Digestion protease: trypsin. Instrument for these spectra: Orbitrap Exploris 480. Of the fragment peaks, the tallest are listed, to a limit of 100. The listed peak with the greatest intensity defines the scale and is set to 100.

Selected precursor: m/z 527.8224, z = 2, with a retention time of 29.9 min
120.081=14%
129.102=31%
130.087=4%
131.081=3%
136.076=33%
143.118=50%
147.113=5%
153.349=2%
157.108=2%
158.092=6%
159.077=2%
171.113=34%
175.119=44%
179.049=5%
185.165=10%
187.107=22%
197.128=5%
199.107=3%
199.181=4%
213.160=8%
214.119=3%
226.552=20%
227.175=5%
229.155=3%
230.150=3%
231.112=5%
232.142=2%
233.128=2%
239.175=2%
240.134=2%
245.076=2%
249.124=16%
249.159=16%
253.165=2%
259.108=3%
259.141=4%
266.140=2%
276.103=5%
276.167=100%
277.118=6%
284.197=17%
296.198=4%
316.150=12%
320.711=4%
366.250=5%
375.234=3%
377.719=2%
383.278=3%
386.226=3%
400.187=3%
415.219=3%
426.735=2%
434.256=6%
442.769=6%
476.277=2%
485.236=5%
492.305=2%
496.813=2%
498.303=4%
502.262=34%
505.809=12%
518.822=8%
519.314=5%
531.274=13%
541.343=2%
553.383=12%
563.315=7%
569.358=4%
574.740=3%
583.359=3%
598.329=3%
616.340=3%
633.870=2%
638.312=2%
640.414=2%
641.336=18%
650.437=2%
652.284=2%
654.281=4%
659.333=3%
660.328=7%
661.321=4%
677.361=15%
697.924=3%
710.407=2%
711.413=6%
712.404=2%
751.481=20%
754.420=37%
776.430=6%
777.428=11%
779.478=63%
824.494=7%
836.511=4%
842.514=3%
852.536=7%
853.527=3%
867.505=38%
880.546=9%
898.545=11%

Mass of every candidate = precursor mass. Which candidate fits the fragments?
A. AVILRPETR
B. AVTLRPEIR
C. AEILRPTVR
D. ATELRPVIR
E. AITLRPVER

A
Matching the b and y ions to the spectrum gives 11 for A, 5 for B, 4 for C, 5 for D and 3 for E.

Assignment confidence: almost certain
Matched peaks:
175.119	y1
276.167	y2
502.262	y4
386.226	y6++
442.769	y7++
492.305	y8++
171.113	b2
284.197	b3
553.383	b5
650.437	b6
779.478	b7
157.108	y1-H2O
158.092	y1-NH3
259.141	y2-NH3
485.236	y4-NH3
641.336	y5-NH3
754.420	y6-NH3
867.505	y7-NH3
434.256	y7-NH3++
143.118	a2
751.481	a7
518.822	precursor-H2O++
519.314	precursor-NH3++
185.165	int. VI-CO
199.181	int. IL-CO
213.160	int. VI
227.175	int. IL
383.278	int. ILR